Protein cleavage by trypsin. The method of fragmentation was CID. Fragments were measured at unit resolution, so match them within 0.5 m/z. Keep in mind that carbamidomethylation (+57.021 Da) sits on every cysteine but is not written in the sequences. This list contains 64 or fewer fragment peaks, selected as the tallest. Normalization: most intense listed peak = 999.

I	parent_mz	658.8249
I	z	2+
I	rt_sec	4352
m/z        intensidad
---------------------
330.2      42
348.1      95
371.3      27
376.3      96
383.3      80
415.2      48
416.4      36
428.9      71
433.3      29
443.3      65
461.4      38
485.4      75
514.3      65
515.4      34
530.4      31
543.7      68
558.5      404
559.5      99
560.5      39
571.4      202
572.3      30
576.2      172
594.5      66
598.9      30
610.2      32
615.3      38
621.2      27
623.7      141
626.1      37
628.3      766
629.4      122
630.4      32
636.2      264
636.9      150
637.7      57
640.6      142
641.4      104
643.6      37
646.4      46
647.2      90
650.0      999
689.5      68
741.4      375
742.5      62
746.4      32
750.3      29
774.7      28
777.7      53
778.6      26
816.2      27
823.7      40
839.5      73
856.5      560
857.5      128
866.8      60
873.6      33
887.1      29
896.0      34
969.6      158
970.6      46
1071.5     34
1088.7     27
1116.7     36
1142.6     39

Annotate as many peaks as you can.
383.3 y3
514.3 y4
571.4 y5
628.3 y6
741.4 y7
371.3 y7^2
856.5 y8
969.6 y9
1116.7 y10
348.1 b3
461.4 b4
576.2 b5
689.5 b6
746.4 b7
1071.5 b10
1142.6 b11
839.5 y8-NH3
330.2 b3-H2O
443.3 b4-H2O
433.3 a4
650.0 p-H2O^2
572.3 y5 iso1
629.4 y6 iso1
742.5 y7 iso1
857.5 y8 iso1
970.6 y9 iso1

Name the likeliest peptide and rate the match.
EAFIDIGGMHAR
How sure: 99%
Alternatives: n/a

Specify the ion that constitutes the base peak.
Peak m/z 650.0 -> p-H2O^2: the whole peptide after loss of water.

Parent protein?
Uncharacterized protein (NWMN_0576, A0A0H3K7A0), residues 49 to 60.

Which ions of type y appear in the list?
y3, y4, y5, y6, y7, y8, y9 and y10.

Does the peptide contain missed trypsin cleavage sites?
Count: 0.